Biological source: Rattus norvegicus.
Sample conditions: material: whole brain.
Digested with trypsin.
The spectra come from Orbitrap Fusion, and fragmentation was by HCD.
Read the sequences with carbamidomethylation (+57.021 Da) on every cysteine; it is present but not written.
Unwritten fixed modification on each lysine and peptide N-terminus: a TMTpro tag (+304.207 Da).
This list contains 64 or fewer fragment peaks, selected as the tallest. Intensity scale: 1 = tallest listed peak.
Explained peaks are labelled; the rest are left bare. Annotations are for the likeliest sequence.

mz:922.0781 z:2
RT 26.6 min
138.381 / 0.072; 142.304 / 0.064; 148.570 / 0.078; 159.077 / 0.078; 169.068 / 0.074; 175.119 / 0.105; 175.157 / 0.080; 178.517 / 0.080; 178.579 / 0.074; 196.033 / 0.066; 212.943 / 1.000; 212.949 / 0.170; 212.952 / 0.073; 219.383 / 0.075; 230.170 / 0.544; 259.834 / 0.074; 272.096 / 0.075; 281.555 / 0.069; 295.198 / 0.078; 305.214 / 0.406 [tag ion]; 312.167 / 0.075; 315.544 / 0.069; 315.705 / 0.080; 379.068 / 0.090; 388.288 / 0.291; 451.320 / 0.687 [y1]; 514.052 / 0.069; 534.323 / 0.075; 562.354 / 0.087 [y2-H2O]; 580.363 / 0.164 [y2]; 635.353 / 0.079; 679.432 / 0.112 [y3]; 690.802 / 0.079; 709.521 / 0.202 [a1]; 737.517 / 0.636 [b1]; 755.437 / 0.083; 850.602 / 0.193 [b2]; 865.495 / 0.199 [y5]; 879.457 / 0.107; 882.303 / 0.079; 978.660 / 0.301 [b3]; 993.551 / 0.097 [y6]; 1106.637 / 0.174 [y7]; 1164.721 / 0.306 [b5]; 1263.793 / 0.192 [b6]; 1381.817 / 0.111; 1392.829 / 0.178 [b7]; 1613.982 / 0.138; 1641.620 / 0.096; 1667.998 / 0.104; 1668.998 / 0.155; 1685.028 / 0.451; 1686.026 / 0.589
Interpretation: KLQGEVEK
Posterior probability: 0.98
PTMs: only the fixed ones
Elemental formula: C64[13C]21H146N14[15N]6O23
Monoisotopic mass: 1842.1396 Da
Mass error: +1.1 ppm
Intensity explained: 41%
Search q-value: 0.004
Measured neutral mass: 1842.142 Da
Order not shown by the fragments: G4-E5